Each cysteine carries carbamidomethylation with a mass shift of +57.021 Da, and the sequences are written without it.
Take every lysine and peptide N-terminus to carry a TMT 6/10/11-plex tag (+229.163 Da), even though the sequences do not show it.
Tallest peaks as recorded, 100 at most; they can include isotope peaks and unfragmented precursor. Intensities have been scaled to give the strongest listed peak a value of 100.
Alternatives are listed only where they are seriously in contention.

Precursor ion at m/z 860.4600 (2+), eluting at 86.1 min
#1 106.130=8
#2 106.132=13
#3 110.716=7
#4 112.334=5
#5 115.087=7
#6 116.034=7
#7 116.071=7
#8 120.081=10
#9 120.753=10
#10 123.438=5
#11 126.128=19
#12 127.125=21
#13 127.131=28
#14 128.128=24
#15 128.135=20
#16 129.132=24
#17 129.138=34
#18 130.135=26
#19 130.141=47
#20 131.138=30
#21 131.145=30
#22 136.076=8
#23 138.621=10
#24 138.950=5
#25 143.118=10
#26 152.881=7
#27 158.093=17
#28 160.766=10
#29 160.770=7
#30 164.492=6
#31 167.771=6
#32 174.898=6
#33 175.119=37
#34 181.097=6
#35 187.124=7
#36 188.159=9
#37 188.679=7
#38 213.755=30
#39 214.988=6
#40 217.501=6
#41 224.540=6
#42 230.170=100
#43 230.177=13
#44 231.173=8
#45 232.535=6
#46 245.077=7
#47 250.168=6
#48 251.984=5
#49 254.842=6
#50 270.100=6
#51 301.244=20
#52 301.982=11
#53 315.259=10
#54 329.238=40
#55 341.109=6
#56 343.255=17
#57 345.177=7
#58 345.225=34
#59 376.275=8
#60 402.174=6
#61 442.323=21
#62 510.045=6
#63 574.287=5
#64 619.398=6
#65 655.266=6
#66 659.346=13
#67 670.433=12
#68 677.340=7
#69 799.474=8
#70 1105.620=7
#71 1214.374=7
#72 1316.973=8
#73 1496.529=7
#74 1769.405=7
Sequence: VILDEFDAQDGLR, probability 0.99
PTMs: only the fixed ones
Calculated monoisotopic mass: 1718.9042 Da
Mass error: +0.7 ppm
Bond coverage: 7 of 12
What each peak is:
| m/z | ion |
|---|---|
| 120.081 | immonium F |
| 126.128 | reporter ion |
| 127.125 | reporter ion |
| 127.131 | reporter ion |
| 128.128 | reporter ion |
| 128.135 | reporter ion |
| 129.132 | reporter ion |
| 129.138 | reporter ion |
| 130.135 | reporter ion |
| 130.141 | reporter ion |
| 131.138 | reporter ion |
| 131.145 | reporter ion |
| 158.093 | y_1-NH3 |
| 175.119 | y_1 |
| 230.170 | whole tag |
| 231.173 | whole tag iso1 |
| 301.244 | a_1 |
| 329.238 | b_1 |
| 345.225 | y_3 |
| 442.323 | b_2 |
| 659.346 | y_6 |
| 670.433 | b_4 |
| 799.474 | b_5 |

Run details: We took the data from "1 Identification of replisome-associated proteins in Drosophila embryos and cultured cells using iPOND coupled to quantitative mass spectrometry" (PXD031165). Organism: Drosophila melanogaster. Sample conditions: material: whole embryos; time: 3-5 h after egg laying (post-MZT); extract: iPOND streptavidin pull-down of EdU-labelled nascent chromatin; multiplexed conditions: EdU pulse and thymidine chase replicates. Enzyme used for proteolysis: trypsin. Fragmentation = HCD.